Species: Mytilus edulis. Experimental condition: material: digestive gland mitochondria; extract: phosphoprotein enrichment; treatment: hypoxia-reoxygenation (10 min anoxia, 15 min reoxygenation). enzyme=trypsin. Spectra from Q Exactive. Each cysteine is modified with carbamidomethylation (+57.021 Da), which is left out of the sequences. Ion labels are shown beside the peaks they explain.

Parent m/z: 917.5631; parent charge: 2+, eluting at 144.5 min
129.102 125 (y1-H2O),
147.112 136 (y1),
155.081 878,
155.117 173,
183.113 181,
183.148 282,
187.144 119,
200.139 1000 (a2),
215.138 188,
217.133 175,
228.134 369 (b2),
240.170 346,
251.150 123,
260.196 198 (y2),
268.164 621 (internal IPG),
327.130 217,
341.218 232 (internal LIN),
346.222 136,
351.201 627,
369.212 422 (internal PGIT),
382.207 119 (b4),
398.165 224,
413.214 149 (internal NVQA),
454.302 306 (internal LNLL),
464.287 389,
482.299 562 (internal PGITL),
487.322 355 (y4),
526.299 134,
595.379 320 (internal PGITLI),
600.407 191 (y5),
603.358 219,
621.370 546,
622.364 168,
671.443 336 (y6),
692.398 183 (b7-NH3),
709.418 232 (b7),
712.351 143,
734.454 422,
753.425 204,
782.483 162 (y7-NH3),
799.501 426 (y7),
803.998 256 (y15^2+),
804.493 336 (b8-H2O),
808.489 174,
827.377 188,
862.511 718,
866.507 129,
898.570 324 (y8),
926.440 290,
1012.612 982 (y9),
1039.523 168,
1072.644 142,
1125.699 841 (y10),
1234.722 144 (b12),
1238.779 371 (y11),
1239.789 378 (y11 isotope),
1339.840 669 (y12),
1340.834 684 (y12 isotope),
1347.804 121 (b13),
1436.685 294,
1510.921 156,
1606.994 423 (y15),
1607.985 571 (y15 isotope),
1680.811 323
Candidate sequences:
#1 NIPGITLINVQALNLLK (firm, 99%)
Modifications: none
Calculated monoisotopic mass: 1833.1088 Da
Precursor mass error: +1.6 ppm
Matched intensity: 60%
Backbone bonds with an ion: 13 of 16
Measured neutral mass: 1833.112 Da
Order taken from the database: N1-I2, P3-G4, N14-L15